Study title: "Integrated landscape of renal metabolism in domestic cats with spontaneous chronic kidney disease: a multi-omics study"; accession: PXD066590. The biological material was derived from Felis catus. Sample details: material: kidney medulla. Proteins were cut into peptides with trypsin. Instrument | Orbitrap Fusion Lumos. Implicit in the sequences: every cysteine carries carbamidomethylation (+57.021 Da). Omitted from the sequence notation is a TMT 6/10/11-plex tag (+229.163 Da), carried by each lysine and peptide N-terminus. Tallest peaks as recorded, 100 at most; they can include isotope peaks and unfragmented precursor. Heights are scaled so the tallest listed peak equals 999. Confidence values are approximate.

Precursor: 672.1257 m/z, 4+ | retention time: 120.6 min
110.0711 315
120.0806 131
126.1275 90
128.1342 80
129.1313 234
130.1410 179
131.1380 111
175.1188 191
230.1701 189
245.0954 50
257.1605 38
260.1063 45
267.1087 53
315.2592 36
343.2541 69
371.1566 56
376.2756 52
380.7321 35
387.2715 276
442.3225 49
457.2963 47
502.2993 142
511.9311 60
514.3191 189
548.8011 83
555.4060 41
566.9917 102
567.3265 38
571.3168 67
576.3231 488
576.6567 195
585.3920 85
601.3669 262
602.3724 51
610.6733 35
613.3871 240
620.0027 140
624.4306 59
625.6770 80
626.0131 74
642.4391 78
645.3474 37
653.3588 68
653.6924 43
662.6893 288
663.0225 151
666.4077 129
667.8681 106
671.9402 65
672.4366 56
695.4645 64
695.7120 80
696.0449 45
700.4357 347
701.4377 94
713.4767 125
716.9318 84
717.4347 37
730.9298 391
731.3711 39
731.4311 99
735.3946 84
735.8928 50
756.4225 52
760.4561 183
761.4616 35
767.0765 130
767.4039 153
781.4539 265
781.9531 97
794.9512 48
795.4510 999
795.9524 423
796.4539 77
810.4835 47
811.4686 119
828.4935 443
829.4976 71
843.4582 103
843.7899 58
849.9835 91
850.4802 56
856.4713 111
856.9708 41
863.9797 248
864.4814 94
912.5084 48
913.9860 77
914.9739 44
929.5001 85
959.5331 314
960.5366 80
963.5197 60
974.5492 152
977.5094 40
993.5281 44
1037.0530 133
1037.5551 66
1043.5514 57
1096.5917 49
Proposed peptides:
1) INGVFVDKEEHMQVVDLVR, 0.99
Mods: only the fixed ones
Molecular formula: C114[13C]8H199N29[15N]2O34S
Theoretical neutral mass: 2684.4726 Da
Mass error: +0.4 ppm
Intensity explained: 80%
From protein: PDZ domain-containing protein (PDZK1, A0ABI7ZKX1)
Location: 133-151
Precursor neutral mass: 2684.474 Da
Order not shown by the fragments: L17-V18
Identified fragments: 175.1188 y1 | 387.2715 y3 | 502.2993 y4 | 601.3669 y5 | 700.4357 y6 | 828.4935 y7 | 959.5331 y8 | 1096.5917 y9 | 548.8011 y9^2 | 856.4713 y12^2 | 571.3168 y12^3 | 913.9860 y13^2 | 963.5197 y14^2 | 1037.0530 y15^2 | 343.2541 b1 | 457.2963 b2 | 514.3191 b3 | 613.3871 b4 | 760.4561 b5 | 974.5492 b7 | 666.4077 b8^2 | 730.9298 b9^2 | 795.4510 b10^2 | 863.9797 b11^2 | 576.3231 b11^3 | 929.5001 b12^2 | 620.0027 b12^3 | 993.5281 b13^2 | 662.6893 b13^3 | 695.7120 b14^3 | 767.0765 b16^3 | 257.1605 y2-NH3 | 810.4835 y7-H2O | 811.4686 y7-NH3 | 315.2592 a1 | 585.3920 a4 | 667.8681 precursor-NH3^4 | 260.1063 int. MQ | 267.1087 int. EH | 110.0711 H immonium | 120.0806 F immonium | 230.1701 tag ion | 126.1275 tag reporter | 128.1342 tag reporter | 129.1313 tag reporter | 130.1410 tag reporter | 131.1380 tag reporter | 576.6567 b11^3 M+1 | 602.3724 y5 M+1 | 663.0225 b13^3 M+1 | 696.0449 b14^3 M+1 | 701.4377 y6 M+1 | 731.4311 b9^2 M+1 | 761.4616 b5 M+1 | 767.4039 b16^3 M+1 | 795.9524 b10^2 M+1 | 796.4539 b10^2 M+2 | 829.4976 y7 M+1 | 856.9708 y12^2 M+1 | 864.4814 b11^2 M+1 | 960.5366 y8 M+1 | 1037.5551 y15^2 M+1